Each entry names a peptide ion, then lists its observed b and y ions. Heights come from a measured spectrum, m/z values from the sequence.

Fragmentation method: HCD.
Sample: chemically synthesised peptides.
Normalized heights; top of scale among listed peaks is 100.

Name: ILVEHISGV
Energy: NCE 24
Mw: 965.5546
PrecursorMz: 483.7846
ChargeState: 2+
data:
- mz: 118.086
  intensity: 4
  annotation: "y1+"
- mz: 175.108
  intensity: 7
  annotation: "y2+"
- mz: 227.175
  intensity: 44
  annotation: "b2+"
- mz: 262.140
  intensity: 4
  annotation: "y3+"
- mz: 326.244
  intensity: 2
  annotation: "b3+"
- mz: 353.218
  intensity: 1
  annotation: "b6++"
- mz: 370.701
  intensity: 2
  annotation: "y7++"
- mz: 375.224
  intensity: 1
  annotation: "y4+"
- mz: 396.734
  intensity: 2
  annotation: "b7++"
- mz: 425.245
  intensity: 3
  annotation: "b8++"
- mz: 427.243
  intensity: 3
  annotation: "y8++"
- mz: 512.283
  intensity: 5
  annotation: "y5+"
- mz: 592.345
  intensity: 5
  annotation: "b5+"
- mz: 641.325
  intensity: 12
  annotation: "y6+"
- mz: 705.429
  intensity: 6
  annotation: "b6+"
- mz: 740.394
  intensity: 100
  annotation: "y7+"
- mz: 792.461
  intensity: 8
  annotation: "b7+"
- mz: 849.483
  intensity: 6
  annotation: "b8+"
- mz: 853.478
  intensity: 28
  annotation: "y8+"

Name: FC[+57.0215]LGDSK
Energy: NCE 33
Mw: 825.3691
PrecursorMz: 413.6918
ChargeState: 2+
data:
- mz: 147.113
  intensity: 100
  annotation: "y1+"
- mz: 234.145
  intensity: 56
  annotation: "y2+"
- mz: 308.106
  intensity: 20
  annotation: "b2+"
- mz: 349.172
  intensity: 11
  annotation: "y3+"
- mz: 406.193
  intensity: 36
  annotation: "y4+"
- mz: 519.277
  intensity: 55
  annotation: "y5+"
- mz: 679.308
  intensity: 35
  annotation: "y6+"

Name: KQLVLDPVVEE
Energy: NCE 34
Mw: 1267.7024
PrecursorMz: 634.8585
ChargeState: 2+
data:
- mz: 148.060
  intensity: 49
  annotation: "y1+"
- mz: 257.161
  intensity: 5
  annotation: "b2+"
- mz: 277.103
  intensity: 27
  annotation: "y2+"
- mz: 349.216
  intensity: 6
  annotation: "b6++"
- mz: 370.245
  intensity: 12
  annotation: "b3+"
- mz: 376.171
  intensity: 16
  annotation: "y3+"
- mz: 397.742
  intensity: 28
  annotation: "b7++"
- mz: 447.276
  intensity: 2
  annotation: "b8++"
- mz: 469.313
  intensity: 22
  annotation: "b4+"
- mz: 475.240
  intensity: 2
  annotation: "y4+"
- mz: 572.293
  intensity: 9
  annotation: "y5+"
- mz: 582.397
  intensity: 27
  annotation: "b5+"
- mz: 687.320
  intensity: 2
  annotation: "y6+"
- mz: 697.424
  intensity: 91
  annotation: "b6+"
- mz: 794.477
  intensity: 19
  annotation: "b7+"
- mz: 893.545
  intensity: 100
  annotation: "b8+"
- mz: 992.614
  intensity: 30
  annotation: "b9+"
- mz: 1121.656
  intensity: 5
  annotation: "b10+"

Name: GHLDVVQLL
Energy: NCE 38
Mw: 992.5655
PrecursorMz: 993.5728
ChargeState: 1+
data:
- mz: 195.088
  intensity: 100
  annotation: "b2+"
- mz: 308.172
  intensity: 38
  annotation: "b3+"
- mz: 423.199
  intensity: 81
  annotation: "b4+"
- mz: 522.267
  intensity: 32
  annotation: "b5+"
- mz: 621.336
  intensity: 10
  annotation: "b6+"

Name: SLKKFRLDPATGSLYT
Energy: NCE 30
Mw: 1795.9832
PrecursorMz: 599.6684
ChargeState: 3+
data:
- mz: 120.066
  intensity: 45
  annotation: "y1+"
- mz: 201.123
  intensity: 4
  annotation: "b2+"
- mz: 283.129
  intensity: 32
  annotation: "y2+"
- mz: 329.218
  intensity: 1
  annotation: "b3+"
- mz: 457.313
  intensity: 1
  annotation: "b4+"
- mz: 494.801
  intensity: 26
  annotation: "b8++"
- mz: 543.327
  intensity: 1
  annotation: "b9++"
- mz: 578.846
  intensity: 6
  annotation: "b10++"
- mz: 629.369
  intensity: 6
  annotation: "b11++"
- mz: 657.880
  intensity: 21
  annotation: "b12++"
- mz: 701.396
  intensity: 82
  annotation: "b13++"
- mz: 757.938
  intensity: 100
  annotation: "b14++"
- mz: 839.470
  intensity: 26
  annotation: "b15++"
- mz: 988.594
  intensity: 12
  annotation: "b8+"
- mz: 1156.684
  intensity: 1
  annotation: "b10+"
- mz: 1314.753
  intensity: 2
  annotation: "b12+"
- mz: 1401.785
  intensity: 2
  annotation: "b13+"
- mz: 1514.869
  intensity: 1
  annotation: "b14+"

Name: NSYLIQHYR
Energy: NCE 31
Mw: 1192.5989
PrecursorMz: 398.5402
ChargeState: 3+
data:
- mz: 175.119
  intensity: 29
  annotation: "y1+"
- mz: 202.082
  intensity: 10
  annotation: "b2+"
- mz: 238.124
  intensity: 9
  annotation: "y3++"
- mz: 302.154
  intensity: 3
  annotation: "y4++"
- mz: 338.182
  intensity: 29
  annotation: "y2+"
- mz: 358.696
  intensity: 45
  annotation: "y5++"
- mz: 365.146
  intensity: 2
  annotation: "b3+"
- mz: 415.238
  intensity: 54
  annotation: "y6++"
- mz: 475.241
  intensity: 63
  annotation: "y3+"
- mz: 496.769
  intensity: 6
  annotation: "y7++"
- mz: 603.300
  intensity: 100
  annotation: "y4+"
- mz: 716.384
  intensity: 52
  annotation: "y5+"
- mz: 829.468
  intensity: 17
  annotation: "y6+"

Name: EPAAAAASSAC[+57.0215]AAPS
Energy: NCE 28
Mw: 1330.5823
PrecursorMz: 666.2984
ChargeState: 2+
data:
- mz: 106.050
  intensity: 1
  annotation: "y1+"
- mz: 203.103
  intensity: 100
  annotation: "y2+"
- mz: 274.140
  intensity: 6
  annotation: "y3+"
- mz: 369.177
  intensity: 1
  annotation: "b4+"
- mz: 440.214
  intensity: 3
  annotation: "b5+"
- mz: 511.251
  intensity: 3
  annotation: "b6+"
- mz: 582.288
  intensity: 4
  annotation: "b7+"
- mz: 669.320
  intensity: 2
  annotation: "b8+"
- mz: 756.352
  intensity: 1
  annotation: "b9+"
- mz: 827.389
  intensity: 3
  annotation: "b10+"
- mz: 987.420
  intensity: 4
  annotation: "b11+"
- mz: 1058.457
  intensity: 6
  annotation: "b12+"
- mz: 1129.494
  intensity: 12
  annotation: "b13+"

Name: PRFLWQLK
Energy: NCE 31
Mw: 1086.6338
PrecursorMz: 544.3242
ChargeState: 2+
data:
- mz: 147.113
  intensity: 51
  annotation: "y1+"
- mz: 254.161
  intensity: 15
  annotation: "b2+"
- mz: 257.660
  intensity: 1
  annotation: "b4++"
- mz: 260.197
  intensity: 47
  annotation: "y2+"
- mz: 350.700
  intensity: 16
  annotation: "b5++"
- mz: 388.255
  intensity: 7
  annotation: "y3+"
- mz: 401.230
  intensity: 13
  annotation: "b3+"
- mz: 414.729
  intensity: 42
  annotation: "b6++"
- mz: 471.271
  intensity: 5
  annotation: "b7++"
- mz: 495.798
  intensity: 3
  annotation: "y7++"
- mz: 514.314
  intensity: 30
  annotation: "b4+"
- mz: 574.335
  intensity: 9
  annotation: "y4+"
- mz: 687.419
  intensity: 2
  annotation: "y5+"
- mz: 700.393
  intensity: 51
  annotation: "b5+"
- mz: 828.452
  intensity: 100
  annotation: "b6+"
- mz: 834.487
  intensity: 10
  annotation: "y6+"
- mz: 941.536
  intensity: 38
  annotation: "b7+"
- mz: 990.588
  intensity: 1
  annotation: "y7+"

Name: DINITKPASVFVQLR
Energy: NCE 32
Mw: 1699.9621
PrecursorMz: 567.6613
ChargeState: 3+
data:
- mz: 175.119
  intensity: 11
  annotation: "y1+"
- mz: 229.118
  intensity: 26
  annotation: "b2+"
- mz: 258.169
  intensity: 3
  annotation: "y4++"
- mz: 288.203
  intensity: 6
  annotation: "y2+"
- mz: 331.703
  intensity: 5
  annotation: "y5++"
- mz: 343.161
  intensity: 30
  annotation: "b3+"
- mz: 416.262
  intensity: 33
  annotation: "y3+"
- mz: 456.245
  intensity: 5
  annotation: "b4+"
- mz: 508.798
  intensity: 18
  annotation: "y9++"
- mz: 515.330
  intensity: 44
  annotation: "y4+"
- mz: 557.293
  intensity: 4
  annotation: "b5+"
- mz: 572.846
  intensity: 10
  annotation: "y10++"
- mz: 623.369
  intensity: 7
  annotation: "y11++"
- mz: 662.398
  intensity: 56
  annotation: "y5+"
- mz: 679.911
  intensity: 5
  annotation: "y12++"
- mz: 736.933
  intensity: 31
  annotation: "y13++"
- mz: 761.467
  intensity: 6
  annotation: "y6+"
- mz: 848.499
  intensity: 13
  annotation: "y7+"
- mz: 853.478
  intensity: 1
  annotation: "b8+"
- mz: 919.536
  intensity: 8
  annotation: "y8+"
- mz: 940.510
  intensity: 4
  annotation: "b9+"
- mz: 1016.589
  intensity: 100
  annotation: "y9+"
- mz: 1039.578
  intensity: 4
  annotation: "b10+"
- mz: 1144.684
  intensity: 5
  annotation: "y10+"
- mz: 1245.731
  intensity: 7
  annotation: "y11+"

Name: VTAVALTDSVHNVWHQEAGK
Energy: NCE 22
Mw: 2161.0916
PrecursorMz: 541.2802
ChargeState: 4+
data:
- mz: 138.089
  intensity: 1
  annotation: "y3++"
- mz: 201.123
  intensity: 41
  annotation: "b2+"
- mz: 272.160
  intensity: 8
  annotation: "b3+"
- mz: 275.171
  intensity: 1
  annotation: "y3+"
- mz: 371.229
  intensity: 6
  annotation: "b4+"
- mz: 442.266
  intensity: 2
  annotation: "b5+"
- mz: 464.565
  intensity: 1
  annotation: "y12+++"
- mz: 502.908
  intensity: 3
  annotation: "y13+++"
- mz: 534.765
  intensity: 1
  annotation: "y9++"
- mz: 536.590
  intensity: 14
  annotation: "y14+++"
- mz: 574.285
  intensity: 27
  annotation: "y15+++"
- mz: 597.964
  intensity: 73
  annotation: "y16+++"
- mz: 603.294
  intensity: 5
  annotation: "y10++"
- mz: 630.987
  intensity: 46
  annotation: "y17+++"
- mz: 652.828
  intensity: 1
  annotation: "y11++"
- mz: 654.666
  intensity: 100
  annotation: "y18+++"
- mz: 669.331
  intensity: 3
  annotation: "y6+"
- mz: 688.348
  intensity: 39
  annotation: "y19+++"
- mz: 696.344
  intensity: 5
  annotation: "y12++"
- mz: 753.858
  intensity: 15
  annotation: "y13++"
- mz: 804.382
  intensity: 45
  annotation: "y14++"
- mz: 855.411
  intensity: 2
  annotation: "y7+"
- mz: 860.924
  intensity: 27
  annotation: "y15++"
- mz: 896.442
  intensity: 63
  annotation: "y16++"
- mz: 945.977
  intensity: 7
  annotation: "y17++"

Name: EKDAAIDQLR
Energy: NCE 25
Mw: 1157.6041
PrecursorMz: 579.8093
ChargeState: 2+
data:
- mz: 175.119
  intensity: 9
  annotation: "y1+"
- mz: 258.145
  intensity: 14
  annotation: "b2+"
- mz: 288.203
  intensity: 5
  annotation: "y2+"
- mz: 373.172
  intensity: 22
  annotation: "b3+"
- mz: 393.727
  intensity: 1
  annotation: "y7++"
- mz: 416.262
  intensity: 27
  annotation: "y3+"
- mz: 444.209
  intensity: 10
  annotation: "b4+"
- mz: 515.246
  intensity: 9
  annotation: "b5+"
- mz: 515.288
  intensity: 35
  annotation: "y9++"
- mz: 531.289
  intensity: 53
  annotation: "y4+"
- mz: 628.330
  intensity: 6
  annotation: "b6+"
- mz: 644.373
  intensity: 60
  annotation: "y5+"
- mz: 715.410
  intensity: 52
  annotation: "y6+"
- mz: 743.357
  intensity: 8
  annotation: "b7+"
- mz: 786.447
  intensity: 41
  annotation: "y7+"
- mz: 871.416
  intensity: 1
  annotation: "b8+"
- mz: 901.474
  intensity: 100
  annotation: "y8+"
- mz: 984.500
  intensity: 2
  annotation: "b9+"